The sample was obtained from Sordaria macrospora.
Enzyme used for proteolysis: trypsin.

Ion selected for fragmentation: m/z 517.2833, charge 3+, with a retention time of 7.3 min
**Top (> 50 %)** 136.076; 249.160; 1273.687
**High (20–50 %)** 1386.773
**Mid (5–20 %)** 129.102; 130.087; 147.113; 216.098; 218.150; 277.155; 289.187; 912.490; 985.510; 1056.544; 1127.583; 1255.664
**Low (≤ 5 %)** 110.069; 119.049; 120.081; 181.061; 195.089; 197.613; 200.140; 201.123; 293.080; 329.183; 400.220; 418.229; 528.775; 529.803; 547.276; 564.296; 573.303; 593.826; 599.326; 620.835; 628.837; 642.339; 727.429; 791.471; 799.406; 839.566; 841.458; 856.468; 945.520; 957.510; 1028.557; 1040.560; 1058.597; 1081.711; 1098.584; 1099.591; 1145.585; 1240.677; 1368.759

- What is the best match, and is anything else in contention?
  YLSQLNRKEEAAK (prob. 0.99)

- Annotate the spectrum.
  129.10 (y1-H2O), 130.09 (y1-NH3), 136.08 (immonium Y), 147.11 (y1), 200.14 (y2-H2O), 201.12 (y2-NH3), 216.10 (int(SQ)), 218.15 (y2), 249.16 (a2), 277.16 (b2), 289.19 (y3), 329.18 (y6-H2O++), 400.22 (y4-H2O), 418.23 (y4), 529.80 (y9++), 547.28 (y5), 593.83 (y10++), 628.84 (y11-NH3++), 945.52 (y8), 1058.60 (y9), 1255.66 (y11-H2O), 1273.69 (y11), 1368.76 (y12-H2O), 1386.77 (y12)

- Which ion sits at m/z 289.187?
  That's y3 at m/z 289.187, in other words the last 3 residues (AAK), charge 1+.